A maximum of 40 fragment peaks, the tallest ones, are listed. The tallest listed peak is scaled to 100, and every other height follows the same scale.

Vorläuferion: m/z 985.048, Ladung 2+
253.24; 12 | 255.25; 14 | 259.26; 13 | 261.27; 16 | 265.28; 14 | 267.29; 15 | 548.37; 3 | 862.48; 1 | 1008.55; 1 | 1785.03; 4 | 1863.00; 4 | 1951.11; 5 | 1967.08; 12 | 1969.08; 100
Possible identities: {"(tmtpro)-ALNC(cam)VVGSQGMPK(tmtpro)": "fairly confident, 90%"}
Molecular formula: C72[13C]14H147N19[15N]4O24S2 | Bonds covered: 3 of 12 | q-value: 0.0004 | Specificity: one end was not made by the enzyme | Order taken from the database: A1-V5, G7-M11, P12-K13
Labelled peaks:
| m/z | ion |
|---|---|
| 548.37 | y2 |
| 862.48 | b5 |
| 1008.55 | y7 |
| 1969.08 | parent |

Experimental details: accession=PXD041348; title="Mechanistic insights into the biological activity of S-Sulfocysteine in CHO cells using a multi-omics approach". The sample comes from Cricetulus griseus. Conditions of this sample: run type: fraction series; strain: CHO-K1 GS; material: cells; extract: tryptic peptides, high pH reversed-phase fraction; fraction: fraction 4. The proteins were cleaved with trypsin. Note that the instrument was timsTOF Pro.